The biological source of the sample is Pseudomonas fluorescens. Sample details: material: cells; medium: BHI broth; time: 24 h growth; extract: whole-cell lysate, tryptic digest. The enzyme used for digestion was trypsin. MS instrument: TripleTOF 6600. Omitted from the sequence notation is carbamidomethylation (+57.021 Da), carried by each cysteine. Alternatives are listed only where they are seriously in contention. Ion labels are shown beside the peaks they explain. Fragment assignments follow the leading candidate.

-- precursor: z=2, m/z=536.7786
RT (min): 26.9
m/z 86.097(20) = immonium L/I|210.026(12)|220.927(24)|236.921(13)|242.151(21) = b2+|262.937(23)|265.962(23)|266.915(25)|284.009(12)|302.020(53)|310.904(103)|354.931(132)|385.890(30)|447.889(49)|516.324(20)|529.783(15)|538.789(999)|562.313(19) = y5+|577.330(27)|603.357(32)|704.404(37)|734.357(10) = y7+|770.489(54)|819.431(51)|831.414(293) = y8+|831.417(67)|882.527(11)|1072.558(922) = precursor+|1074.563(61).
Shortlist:
  IQPGDKMAGR: 90%
Formula: C44H77N15O14S | Calculated monoisotopic mass: 1071.5495 Da | Matched intensity: 41% | Backbone bonds with an ion: 3 of 9 | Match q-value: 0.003 | Protein's organism: Pseudomonas fluorescens | Residues the ladder does not order: I1-Q2, G4-D5, K6-R10